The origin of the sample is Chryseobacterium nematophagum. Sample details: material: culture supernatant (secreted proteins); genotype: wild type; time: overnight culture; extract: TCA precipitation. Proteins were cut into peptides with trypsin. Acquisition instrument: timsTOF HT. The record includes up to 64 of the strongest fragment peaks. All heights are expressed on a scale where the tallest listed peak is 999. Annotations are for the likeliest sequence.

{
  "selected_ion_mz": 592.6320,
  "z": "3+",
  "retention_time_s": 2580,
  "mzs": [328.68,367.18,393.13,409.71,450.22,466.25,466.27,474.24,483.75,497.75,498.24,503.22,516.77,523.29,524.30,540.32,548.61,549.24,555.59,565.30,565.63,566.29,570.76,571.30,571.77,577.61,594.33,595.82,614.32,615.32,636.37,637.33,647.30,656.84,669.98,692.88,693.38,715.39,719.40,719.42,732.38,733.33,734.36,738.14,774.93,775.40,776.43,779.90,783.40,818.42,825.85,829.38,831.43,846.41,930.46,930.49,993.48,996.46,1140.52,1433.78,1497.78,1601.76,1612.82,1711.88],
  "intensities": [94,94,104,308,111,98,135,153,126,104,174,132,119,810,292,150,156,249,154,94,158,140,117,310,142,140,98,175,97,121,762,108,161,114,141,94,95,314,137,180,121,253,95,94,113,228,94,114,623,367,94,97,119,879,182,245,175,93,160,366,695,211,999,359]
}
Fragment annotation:
  466.27 y4
  523.29 y5
  636.37 y6
  783.40 y7
  930.46 y8
  614.32 y11++
  1497.78 y13
  1612.82 y14
  393.13 b3
  549.24 b4
  733.33 b6
  846.41 b7
  993.48 b8
  1140.52 b9
  570.76 b9++
  829.38 b7-NH3
  647.30 b11-NH3++
  818.42 a7
  571.30 prec-CH4SO+++
Leading candidate: YDNRPSLFM(ox)LGVGYK (prob. 0.99)
Modified residues: oxidation on M9 | Precursor mass error: +1.6 ppm | Intensity explained: 51% | Bonds covered: 10 of 14 | Order taken from the database: P5-S6, V12-K15